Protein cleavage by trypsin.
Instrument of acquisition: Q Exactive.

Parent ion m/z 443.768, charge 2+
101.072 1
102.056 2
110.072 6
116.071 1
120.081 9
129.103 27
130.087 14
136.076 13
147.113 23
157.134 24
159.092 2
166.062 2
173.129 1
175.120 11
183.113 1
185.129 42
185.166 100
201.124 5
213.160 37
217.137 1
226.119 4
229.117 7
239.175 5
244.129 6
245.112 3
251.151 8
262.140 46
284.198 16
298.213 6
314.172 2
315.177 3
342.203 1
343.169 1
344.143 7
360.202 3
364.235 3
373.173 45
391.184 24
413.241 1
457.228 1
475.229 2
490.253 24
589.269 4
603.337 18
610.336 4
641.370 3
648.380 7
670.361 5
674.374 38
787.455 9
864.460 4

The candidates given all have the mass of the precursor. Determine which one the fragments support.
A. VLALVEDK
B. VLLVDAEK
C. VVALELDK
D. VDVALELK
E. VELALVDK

Answer: A
Match counts for b and y ions: 9 for A, 4 for B, 3 for C, 3 for D and 6 for E.

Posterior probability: 0.99
Fragment assignments: 185.166 = a2, 262.140 = y2, 373.173 = y3-H2O, 185.129 = int(LA), 674.374 = y6, 213.160 = b2, 129.103 = y1-H2O, 391.184 = y3, 157.134 = int(LA-CO), 490.253 = y4, 147.113 = y1, 603.337 = y5, 284.198 = b3, 130.087 = y1-NH3, 787.455 = y7, 229.117 = int(VE), 298.213 = int(LAL), 244.129 = y2-H2O, 201.124 = int(VE-CO), 245.112 = y2-NH3, 102.056 = imm E, 413.241 = int(ALVE), 342.203 = int(LVE), 457.228 = int(LVED)